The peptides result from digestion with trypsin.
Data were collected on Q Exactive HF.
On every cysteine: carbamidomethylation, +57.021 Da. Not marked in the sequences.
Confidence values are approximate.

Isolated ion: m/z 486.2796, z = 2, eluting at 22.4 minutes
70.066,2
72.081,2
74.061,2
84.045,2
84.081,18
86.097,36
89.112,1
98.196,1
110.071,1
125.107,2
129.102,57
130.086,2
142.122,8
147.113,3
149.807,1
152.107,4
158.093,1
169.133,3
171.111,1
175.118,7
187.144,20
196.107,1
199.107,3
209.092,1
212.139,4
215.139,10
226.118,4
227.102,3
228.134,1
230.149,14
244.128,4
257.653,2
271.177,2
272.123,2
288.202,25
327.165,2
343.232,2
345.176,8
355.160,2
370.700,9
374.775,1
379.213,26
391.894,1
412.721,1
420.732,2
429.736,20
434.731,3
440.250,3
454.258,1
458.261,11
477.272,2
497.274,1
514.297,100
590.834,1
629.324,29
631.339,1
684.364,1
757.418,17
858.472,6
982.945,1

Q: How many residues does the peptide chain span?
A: 8 residues in total.

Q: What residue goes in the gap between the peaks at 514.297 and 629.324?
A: Subtraction gives 115.027, which matches the residue mass of aspartate (D) (115.027).

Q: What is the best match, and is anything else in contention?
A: LTKDPELR
Posterior probability: 99%

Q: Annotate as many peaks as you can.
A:
imm P 70.07
imm T 74.06
imm E-H2O 84.05
imm K-NH3 84.08
imm L/I 86.10
y1-NH3 158.09
y1 175.12
a2 187.14
internal-PE-CO 199.11
internal-PE-H2O 209.09
internal-TK-H2O 212.14
b2 215.14
internal-PE 227.10
internal-TK 230.15
internal-KD 244.13
y4++ 257.65
y2-NH3 271.18
y2 288.20
internal-TKD-H2O 327.17
b3 343.23
internal-TKD 345.18
y6-NH3++ 370.70
y6++ 379.21
y7-H2O++ 420.73
y7++ 429.74
b4-H2O 440.25
b4 458.26
parent-H2O++ 477.27
y4-NH3 497.27
y4 514.30
y5 629.32
y6 757.42
y7 858.47

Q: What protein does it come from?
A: Single-stranded DNA-binding protein (BATR1942_18525, A0ABM5M319), residues 11 to 18 (shared; other genes: 1).

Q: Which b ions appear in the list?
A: b2, b3 and b4.